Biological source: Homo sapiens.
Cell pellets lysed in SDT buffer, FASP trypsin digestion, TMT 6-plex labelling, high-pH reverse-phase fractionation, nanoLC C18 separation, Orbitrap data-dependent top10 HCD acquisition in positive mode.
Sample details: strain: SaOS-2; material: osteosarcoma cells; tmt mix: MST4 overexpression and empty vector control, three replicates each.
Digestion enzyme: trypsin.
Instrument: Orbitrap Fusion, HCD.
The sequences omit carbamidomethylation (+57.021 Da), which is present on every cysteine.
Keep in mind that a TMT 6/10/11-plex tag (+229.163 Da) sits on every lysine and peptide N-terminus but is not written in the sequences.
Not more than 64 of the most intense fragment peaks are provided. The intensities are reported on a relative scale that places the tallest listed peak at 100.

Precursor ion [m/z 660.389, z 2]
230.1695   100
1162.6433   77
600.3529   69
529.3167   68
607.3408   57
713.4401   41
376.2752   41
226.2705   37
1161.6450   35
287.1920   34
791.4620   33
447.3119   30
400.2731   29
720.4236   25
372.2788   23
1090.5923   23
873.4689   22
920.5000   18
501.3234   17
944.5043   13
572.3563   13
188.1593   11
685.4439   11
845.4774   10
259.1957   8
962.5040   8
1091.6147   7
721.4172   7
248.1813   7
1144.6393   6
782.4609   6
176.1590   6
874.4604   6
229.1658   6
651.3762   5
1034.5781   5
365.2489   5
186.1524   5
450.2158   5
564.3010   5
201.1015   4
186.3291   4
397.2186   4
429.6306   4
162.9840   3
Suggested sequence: GLEAICAK (confident)
Molecular formula: C52[13C]8H104N12[15N]2O16S
Explained intensity: 70%
Cleavages seen: 7 of 7
Taxon: Homo sapiens
Observed mass: 1318.763 Da
Order not fixed by the main ion series: none
Identified fragments:
ion	m/z
whole tag	230.17
a1	259.20
b1	287.19
a2	372.28
y1	376.28
b2	400.27
y2	447.31
a3	501.32
b3	529.32
a4	572.36
b4	600.35
y3	607.34
p-H2O(2+)	651.38
a5	685.44
b5	713.44
y4	720.42
y5	791.46
a6	845.48
b6	873.47
y6	920.50
b7	944.50